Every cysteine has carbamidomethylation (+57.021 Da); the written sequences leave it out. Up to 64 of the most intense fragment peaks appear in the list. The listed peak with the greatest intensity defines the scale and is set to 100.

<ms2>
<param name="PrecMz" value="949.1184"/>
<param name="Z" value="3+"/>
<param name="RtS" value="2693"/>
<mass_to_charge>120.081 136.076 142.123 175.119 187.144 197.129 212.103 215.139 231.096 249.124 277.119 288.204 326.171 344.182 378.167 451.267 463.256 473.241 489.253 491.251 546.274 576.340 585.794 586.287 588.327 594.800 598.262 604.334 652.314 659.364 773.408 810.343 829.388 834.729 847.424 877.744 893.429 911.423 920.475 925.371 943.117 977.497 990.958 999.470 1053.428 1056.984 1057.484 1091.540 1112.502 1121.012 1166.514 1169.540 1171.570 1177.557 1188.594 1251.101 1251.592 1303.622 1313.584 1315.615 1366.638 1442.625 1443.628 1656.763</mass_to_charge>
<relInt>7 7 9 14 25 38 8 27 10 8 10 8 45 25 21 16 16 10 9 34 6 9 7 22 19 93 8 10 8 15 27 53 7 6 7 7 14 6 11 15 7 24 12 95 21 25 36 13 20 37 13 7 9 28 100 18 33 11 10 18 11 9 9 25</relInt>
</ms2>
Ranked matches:
1. LTEFLQDPDRYYDPNGFNAHYLR at M+1 (prob. 90%)
Modified residues: none | Matched intensity: 85% | Measured neutral mass: 2844.333 Da (M+1 peak) | Residues whose order the peaks leave open: L1-T2, P8-D9, R10-Y12
Ions assigned:
m/z 175.119: y1
m/z 288.204: y2
m/z 451.267: y3
m/z 588.327: y4
m/z 659.364: y5
m/z 773.408: y6
m/z 920.475: y7
m/z 977.497: y8
m/z 489.253: y8++
m/z 1091.540: y9
m/z 546.274: y9++
m/z 1188.594: y10
m/z 594.800: y10++
m/z 1303.622: y11
m/z 652.314: y11++
m/z 893.429: y14++
m/z 999.470: y16++
m/z 1056.984: y17++
m/z 1121.012: y18++
m/z 1177.557: y19++
m/z 1315.615: y21++
m/z 215.139: b2
m/z 344.182: b3
m/z 491.251: b4
m/z 604.334: b5
m/z 847.424: b7
m/z 1656.763: b13
m/z 1171.570: y10-NH3
m/z 586.287: y10-NH3++
m/z 990.958: y16-NH3++
m/z 1112.502: y18-NH3++
m/z 197.129: b2-H2O
m/z 326.171: b3-H2O
m/z 473.241: b4-H2O
m/z 187.144: a2
m/z 463.256: a4
m/z 576.340: a5
m/z 943.117: p-NH3+++
m/z 212.103: internal-PN
m/z 231.096: internal-TE
m/z 249.124: internal-EF-CO
m/z 277.119: internal-EF
m/z 378.167: internal-TEF
m/z 598.262: internal-DRYY
m/z 810.343: internal-PDRYYD
m/z 120.081: immonium F
m/z 136.076: immonium Y
m/z 1057.484: y17++ iso1

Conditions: Source species: Homo sapiens. Proteins were proteolysed with trypsin. Fragment ions were generated by HCD.